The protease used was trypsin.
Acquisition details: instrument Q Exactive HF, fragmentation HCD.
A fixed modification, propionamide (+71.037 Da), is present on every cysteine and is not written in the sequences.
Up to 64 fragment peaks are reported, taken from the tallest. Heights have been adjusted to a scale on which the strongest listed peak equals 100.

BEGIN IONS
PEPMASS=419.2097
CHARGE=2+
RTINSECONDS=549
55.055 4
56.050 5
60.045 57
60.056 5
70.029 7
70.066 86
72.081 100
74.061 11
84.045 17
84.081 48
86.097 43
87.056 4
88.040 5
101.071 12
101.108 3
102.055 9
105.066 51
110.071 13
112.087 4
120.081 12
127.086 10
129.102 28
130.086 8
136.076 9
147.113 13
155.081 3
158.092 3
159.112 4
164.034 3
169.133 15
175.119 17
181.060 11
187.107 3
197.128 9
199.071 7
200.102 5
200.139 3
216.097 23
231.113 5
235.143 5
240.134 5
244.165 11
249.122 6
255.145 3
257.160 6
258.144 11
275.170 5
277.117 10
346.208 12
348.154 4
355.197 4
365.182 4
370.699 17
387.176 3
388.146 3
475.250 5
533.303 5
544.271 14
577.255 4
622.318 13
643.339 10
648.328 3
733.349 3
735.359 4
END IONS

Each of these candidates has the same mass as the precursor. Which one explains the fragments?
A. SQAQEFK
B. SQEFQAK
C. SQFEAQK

Pick C, SQFEAQK.

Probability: 99%
Ions assigned:
* 60.05 = a1
* 84.05 = imm. E-H2O
* 84.08 = imm. K-NH3
* 101.07 = imm. Q
* 101.11 = imm. K
* 102.06 = imm. E
* 120.08 = imm. F
* 129.10 = y1-H2O
* 130.09 = y1-NH3
* 147.11 = y1
* 199.07 = b2-NH3
* 216.10 = b2
* 257.16 = y2-H2O
* 258.14 = y2-NH3
* 275.17 = y2
* 346.21 = y3
* 475.25 = y4
* 622.32 = y5
* 733.35 = y6-NH3